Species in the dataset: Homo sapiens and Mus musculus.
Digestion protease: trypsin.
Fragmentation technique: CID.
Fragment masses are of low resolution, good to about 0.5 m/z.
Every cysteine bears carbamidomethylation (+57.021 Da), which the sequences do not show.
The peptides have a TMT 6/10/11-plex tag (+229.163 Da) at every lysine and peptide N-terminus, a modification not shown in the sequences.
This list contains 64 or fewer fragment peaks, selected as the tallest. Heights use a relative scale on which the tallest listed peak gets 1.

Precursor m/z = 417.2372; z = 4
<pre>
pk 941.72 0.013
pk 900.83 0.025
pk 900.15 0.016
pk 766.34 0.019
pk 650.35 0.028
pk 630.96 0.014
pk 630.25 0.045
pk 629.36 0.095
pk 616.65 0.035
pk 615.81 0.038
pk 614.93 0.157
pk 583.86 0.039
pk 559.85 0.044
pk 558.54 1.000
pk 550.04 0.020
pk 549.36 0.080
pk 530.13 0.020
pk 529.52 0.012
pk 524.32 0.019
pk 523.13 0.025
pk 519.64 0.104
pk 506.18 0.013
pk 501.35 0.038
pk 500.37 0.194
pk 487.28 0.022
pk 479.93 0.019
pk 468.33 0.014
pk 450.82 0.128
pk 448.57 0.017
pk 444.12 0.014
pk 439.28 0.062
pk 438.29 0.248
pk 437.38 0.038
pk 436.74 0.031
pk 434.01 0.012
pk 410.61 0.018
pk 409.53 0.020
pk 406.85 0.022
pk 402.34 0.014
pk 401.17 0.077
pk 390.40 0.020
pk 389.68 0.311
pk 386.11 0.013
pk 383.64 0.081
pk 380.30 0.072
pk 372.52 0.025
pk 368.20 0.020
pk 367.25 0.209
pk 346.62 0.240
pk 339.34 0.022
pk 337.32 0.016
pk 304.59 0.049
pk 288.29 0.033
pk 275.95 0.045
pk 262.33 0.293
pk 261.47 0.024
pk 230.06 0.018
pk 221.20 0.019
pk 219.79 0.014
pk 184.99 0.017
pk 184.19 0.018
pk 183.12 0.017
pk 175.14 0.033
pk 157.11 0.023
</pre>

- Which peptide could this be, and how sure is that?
  HAIGYEHEVLLR, probability 0.99

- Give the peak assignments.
  y1-H2O+ at 157.11 | y1+ at 175.14 | y2+ at 288.29 | a1+ at 339.34 | b7+++ at 346.62 | b1+ at 367.25 | b1+ iso1 at 368.20 | y6++ or b8-H2O+++ at 383.64 | b8+++ at 389.68 | y3+ at 401.17 | y3+ iso1 at 402.34 | b2+ at 438.29 | b6++ at 450.82 | y4+ at 500.37 | y4+ iso1 at 501.35 | b7++ at 519.64 | y9-H2O++ at 549.36 | y9++ at 558.54 | b8++ at 583.86 | y10++ at 614.93 | y5+ at 629.36 | y5+ iso1 at 630.25 | y11++ at 650.35

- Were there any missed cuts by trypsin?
  It has none.

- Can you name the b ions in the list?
  b1, b2, b6, b7 and b8.

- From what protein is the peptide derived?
  CDAN1-interacting nuclease 1 (Cdin1, Q3U4G0, Mus musculus), residues 159 to 170.

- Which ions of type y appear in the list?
  y1, y2, y3, y4, y5, y9, y10 and y11.